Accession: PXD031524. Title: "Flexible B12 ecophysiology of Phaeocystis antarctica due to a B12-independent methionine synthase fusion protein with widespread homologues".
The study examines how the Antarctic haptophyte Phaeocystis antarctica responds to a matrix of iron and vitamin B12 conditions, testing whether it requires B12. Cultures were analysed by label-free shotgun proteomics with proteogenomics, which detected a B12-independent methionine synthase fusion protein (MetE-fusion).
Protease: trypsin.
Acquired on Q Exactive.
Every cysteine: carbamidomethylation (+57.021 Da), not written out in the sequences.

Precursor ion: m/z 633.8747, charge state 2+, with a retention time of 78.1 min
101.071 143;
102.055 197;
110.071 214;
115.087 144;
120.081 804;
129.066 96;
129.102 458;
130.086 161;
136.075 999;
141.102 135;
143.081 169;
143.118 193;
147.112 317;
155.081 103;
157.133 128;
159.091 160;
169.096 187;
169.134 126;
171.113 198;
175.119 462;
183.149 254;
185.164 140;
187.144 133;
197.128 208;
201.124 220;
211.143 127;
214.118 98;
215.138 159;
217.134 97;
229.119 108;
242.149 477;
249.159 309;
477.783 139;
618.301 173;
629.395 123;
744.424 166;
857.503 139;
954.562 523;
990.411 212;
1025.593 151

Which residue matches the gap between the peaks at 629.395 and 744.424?
The observed gap, 115.029, agrees with the residue mass of aspartate (D), 115.027.

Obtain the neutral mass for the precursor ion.
1265.735 Da; that is (m/z − 1.00728) times 2.

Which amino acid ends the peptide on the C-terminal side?
R, that is, arginine.

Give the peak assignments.
- y1 +R, 175.12
- y5, 629.40
- y6 +D, 744.42
- y7 +L, 857.50
- y8 +P, 954.56
- y8²⁺, 477.78
- y9 +A, 1025.59
- b2 +AA, 143.08
- b3 +V, 242.15
- a2, 115.09
- immonium E, 102.06

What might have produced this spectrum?
AAVAPLDLELVR, confident

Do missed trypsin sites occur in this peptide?
None were missed.

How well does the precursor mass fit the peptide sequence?
By calculation the m/z is 633.8744, which means an error of +0.4 ppm.

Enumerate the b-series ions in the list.
b2 and b3.

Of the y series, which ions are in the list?
y1, y5, y6, y7, y8 and y9.